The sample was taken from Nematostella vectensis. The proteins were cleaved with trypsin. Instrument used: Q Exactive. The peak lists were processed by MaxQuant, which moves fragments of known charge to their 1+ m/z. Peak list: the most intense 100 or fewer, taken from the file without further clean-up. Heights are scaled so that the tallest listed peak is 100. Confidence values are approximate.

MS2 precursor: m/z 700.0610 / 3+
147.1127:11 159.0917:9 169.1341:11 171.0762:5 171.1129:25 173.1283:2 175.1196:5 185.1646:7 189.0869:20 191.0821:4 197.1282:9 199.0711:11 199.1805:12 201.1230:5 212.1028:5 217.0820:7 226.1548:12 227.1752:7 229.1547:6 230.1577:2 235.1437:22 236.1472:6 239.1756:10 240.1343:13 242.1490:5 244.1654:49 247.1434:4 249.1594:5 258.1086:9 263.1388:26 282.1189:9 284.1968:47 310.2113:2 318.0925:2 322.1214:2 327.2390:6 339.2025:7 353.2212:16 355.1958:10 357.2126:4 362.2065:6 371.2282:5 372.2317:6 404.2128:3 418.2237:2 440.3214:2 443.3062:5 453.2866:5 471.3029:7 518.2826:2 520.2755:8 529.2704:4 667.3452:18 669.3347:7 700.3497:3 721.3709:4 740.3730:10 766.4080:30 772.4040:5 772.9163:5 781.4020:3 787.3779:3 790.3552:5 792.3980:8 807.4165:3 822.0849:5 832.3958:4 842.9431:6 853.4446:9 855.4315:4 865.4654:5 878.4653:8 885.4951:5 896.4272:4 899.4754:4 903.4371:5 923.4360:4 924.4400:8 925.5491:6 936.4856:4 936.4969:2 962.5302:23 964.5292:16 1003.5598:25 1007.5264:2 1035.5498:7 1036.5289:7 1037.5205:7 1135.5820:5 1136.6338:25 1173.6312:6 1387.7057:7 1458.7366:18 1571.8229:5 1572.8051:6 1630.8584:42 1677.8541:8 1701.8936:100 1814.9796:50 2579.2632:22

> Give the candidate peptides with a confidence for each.
GLLLASVRDPNPVVFFEPK - near certain

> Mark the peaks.
147.1127 is y1, 244.1654 is y2, 520.2755 is y4, 667.3452 is y5, 766.4080 is y6, 962.5302 is y8, 1173.6312 is y10, 1630.8584 is y14, 1701.8936 is y15, 1814.9796 is y16, 964.5292 is y17(2+), 171.1129 is b2, 284.1968 is b3, 925.5491 is b9, 1136.6338 is b11, 226.1548 is y2-H2O, 355.1958 is y3-H2O, 807.4165 is y14-NH3(2+), 842.9431 is y15-NH3(2+), 899.4754 is y16-NH3(2+), 169.1341 is internal PV-CO, 197.1282 is internal PV, 199.1805 is internal LL-CO, 212.1028 is internal PN, 227.1752 is internal LL, 247.1434 is internal VF, 371.2282 is internal LASV

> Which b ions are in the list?
b2, b3, b9 and b11.

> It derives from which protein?
3-methyl-2-oxobutanoate dehydrogenase (2-methylpropanoyl-transferring) (NEMVEDRAFT_v1g222088, A7T476), residues 153 to 171.

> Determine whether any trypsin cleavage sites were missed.
1 skipped, after R8.